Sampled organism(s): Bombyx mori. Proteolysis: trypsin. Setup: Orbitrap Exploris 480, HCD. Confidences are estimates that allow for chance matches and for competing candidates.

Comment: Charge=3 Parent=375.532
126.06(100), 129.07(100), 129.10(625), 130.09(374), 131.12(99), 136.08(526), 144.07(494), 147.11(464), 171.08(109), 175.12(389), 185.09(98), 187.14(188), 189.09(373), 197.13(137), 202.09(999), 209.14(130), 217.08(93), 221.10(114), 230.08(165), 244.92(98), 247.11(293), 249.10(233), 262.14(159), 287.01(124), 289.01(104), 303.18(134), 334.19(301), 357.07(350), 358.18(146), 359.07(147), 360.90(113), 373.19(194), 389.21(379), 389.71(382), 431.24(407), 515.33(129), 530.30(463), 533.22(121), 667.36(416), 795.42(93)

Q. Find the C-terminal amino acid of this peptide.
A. R = arginine.

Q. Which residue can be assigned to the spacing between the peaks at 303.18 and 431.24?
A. Gap: 128.06 | Match: glutamine (Q) | Residue mass: 128.06

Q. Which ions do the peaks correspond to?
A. y1 = 175.12, a2 = 189.09, b2 = 217.08, y2 = 303.18, y5(2+) = 334.19, y6-NH3(2+) = 389.71, y3 = 431.24, y4 = 530.30, y5 = 667.36, y6 = 795.42

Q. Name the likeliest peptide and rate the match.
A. DTIQHVQQR
Match probability: 0.99

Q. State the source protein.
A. Glycogen [starch] synthase (A0A8R2R433), residues 403 to 411; number of other genes with the same peptide: 2.

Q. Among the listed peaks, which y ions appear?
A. y1, y2, y3, y4, y5 and y6.

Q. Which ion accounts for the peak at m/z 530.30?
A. What appears at m/z 530.30 is y4, namely the last 4 residues (VQQR), charge 1+.